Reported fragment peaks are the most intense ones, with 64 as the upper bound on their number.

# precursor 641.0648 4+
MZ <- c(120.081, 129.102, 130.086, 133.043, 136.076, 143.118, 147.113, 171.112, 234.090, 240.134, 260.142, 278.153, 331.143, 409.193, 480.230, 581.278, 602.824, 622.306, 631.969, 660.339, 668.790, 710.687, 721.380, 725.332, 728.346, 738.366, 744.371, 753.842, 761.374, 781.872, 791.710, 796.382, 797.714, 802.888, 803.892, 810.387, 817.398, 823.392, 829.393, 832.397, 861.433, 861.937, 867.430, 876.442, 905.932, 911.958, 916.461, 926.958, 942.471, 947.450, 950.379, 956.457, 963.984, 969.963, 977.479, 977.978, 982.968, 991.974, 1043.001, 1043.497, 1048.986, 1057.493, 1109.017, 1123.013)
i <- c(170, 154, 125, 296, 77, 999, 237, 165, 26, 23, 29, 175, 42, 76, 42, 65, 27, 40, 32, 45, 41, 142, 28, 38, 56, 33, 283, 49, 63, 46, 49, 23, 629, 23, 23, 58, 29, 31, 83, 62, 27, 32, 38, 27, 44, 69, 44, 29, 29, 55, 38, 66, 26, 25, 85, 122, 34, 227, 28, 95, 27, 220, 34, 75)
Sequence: GLC[Carbamidomethyl]TGC[Carbamidomethyl]SRLDRTEIITFTAMMK (confidence 99%)
Modified residues: carbamidomethylation on C3 and carbamidomethylation on C6
Error: +1.2 ppm
Intensity explained: 64%
Bonds covered: 13 of 21
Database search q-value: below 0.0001
Order taken from the database: G1-L2, G5-D10, R11-E13
Assignments: {"147.11": "y1", "278.15": "y2", "409.19": "y3", "480.23": "y4", "581.28": "y5", "728.35": "y6", "829.39": "y7", "942.47": "y8", "721.38": "y12(2+)", "710.69": "y18(3+)", "744.37": "y19(3+)", "797.71": "y20(3+)", "171.11": "b2", "331.14": "b3", "753.84": "b13(2+)", "810.39": "b14(2+)", "129.10": "y1-H2O", "130.09": "y1-NH3", "260.14": "y2-H2O", "143.12": "a2", "120.08": "imm(F)", "133.04": "imm(C(cam))"}

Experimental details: Peptides were produced with trypsin as the protease. For these measurements the instrument was Orbitrap Exploris 480 and fragmentation was done by HCD.